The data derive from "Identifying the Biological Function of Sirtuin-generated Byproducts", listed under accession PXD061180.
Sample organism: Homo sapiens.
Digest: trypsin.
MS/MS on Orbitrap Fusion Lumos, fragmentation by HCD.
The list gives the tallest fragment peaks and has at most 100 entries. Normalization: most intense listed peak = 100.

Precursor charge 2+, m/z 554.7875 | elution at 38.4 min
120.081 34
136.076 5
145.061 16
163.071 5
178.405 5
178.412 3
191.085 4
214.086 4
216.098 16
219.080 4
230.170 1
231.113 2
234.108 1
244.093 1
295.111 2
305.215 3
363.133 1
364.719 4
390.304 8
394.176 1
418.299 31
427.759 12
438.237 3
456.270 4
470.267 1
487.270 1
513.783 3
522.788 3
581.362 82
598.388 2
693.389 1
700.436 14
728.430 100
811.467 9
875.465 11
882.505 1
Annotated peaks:
- 120.081: Imm-F
- 136.076: Imm-Y
- 145.061: y2-H2O
- 163.071: y2
- 191.085: internal-M(+15.99)A-CO
- 216.098: y3-H2O
- 219.080: internal-M(+15.99)A
- 234.108: y3
- 295.111: internal-FM(+15.99)
- 305.215: cleaved tag
- 363.133: y4-H2O
- 390.304: a1
- 418.299: b1
- 522.788: precursor-CH4SO^2
- 581.362: b2
- 700.436: a3
- 728.430: b3
- 811.467: b4-CH4SO
- 875.465: b4
- 882.505: b5-CH4SO
Likeliest peptide: (+304.21)-IYFM(+15.99)AGS [confident]
Mods: a TMTpro tag on the N-terminus and oxidation on M4
Chemical formula: C45[13C]7H78N8[15N]2O14S
Intensity explained: 88%
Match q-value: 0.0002
Species: Homo sapiens
Residues the ladder does not order: G6-S7